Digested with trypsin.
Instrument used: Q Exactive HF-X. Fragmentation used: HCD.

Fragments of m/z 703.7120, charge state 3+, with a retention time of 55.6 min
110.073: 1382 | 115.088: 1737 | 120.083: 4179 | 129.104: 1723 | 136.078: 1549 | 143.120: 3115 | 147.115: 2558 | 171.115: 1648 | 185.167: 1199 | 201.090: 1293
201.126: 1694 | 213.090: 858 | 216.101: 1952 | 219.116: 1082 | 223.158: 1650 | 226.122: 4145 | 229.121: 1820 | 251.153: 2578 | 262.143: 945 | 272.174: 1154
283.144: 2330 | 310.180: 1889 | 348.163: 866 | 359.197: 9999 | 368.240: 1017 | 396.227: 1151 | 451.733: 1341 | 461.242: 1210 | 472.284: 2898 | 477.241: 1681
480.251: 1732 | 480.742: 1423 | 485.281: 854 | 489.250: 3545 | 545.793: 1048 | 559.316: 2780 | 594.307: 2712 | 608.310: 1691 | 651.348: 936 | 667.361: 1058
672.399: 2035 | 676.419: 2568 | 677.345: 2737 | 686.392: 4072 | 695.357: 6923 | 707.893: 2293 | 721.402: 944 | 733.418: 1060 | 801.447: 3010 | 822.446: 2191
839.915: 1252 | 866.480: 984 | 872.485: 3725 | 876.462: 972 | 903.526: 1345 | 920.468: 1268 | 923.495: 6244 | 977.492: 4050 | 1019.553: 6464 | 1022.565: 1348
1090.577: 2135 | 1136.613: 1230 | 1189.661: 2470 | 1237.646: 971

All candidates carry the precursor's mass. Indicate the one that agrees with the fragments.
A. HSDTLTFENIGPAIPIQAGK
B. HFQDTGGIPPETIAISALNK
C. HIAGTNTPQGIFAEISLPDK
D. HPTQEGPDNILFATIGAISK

Select C (HIAGTNTPQGIFAEISLPDK).

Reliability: 0.99
Marked peaks: 110.073: H immonium | 120.083: F immonium | 129.104: y(1)-H2O+ | 143.120: internal-GI-CO | 147.115: y(1)+ | 171.115: internal-GI | 201.090: internal-AE | 201.126: internal-IS | 213.090: internal-PD | 216.101: internal-TN | 219.116: internal-FA | 223.158: a(2)+ | 226.122: internal-PQ | 251.153: b(2)+ | 262.143: y(2)+ | 283.144: internal-PQG | 348.163: internal-FAE | 359.197: y(3)+ | 396.227: internal-PQGI | 451.733: b(9)-H2O++ | 461.242: internal-IFAE | 472.284: y(4)+ | 489.250: b(10)++ | 545.793: b(11)++ | 559.316: y(5)+ | 594.307: b(6)+ | 667.361: a(7)+ | 672.399: y(6)+ | 677.345: b(7)-H2O+ | 695.357: b(7)+ | 707.893: y(13)++ | 801.447: y(7)+ | 872.485: y(8)+ | 920.468: b(9)+ | 977.492: b(10)+ | 1019.553: y(9)+ | 1090.577: b(11)+ | 1189.661: y(11)+ | 1237.646: b(12)+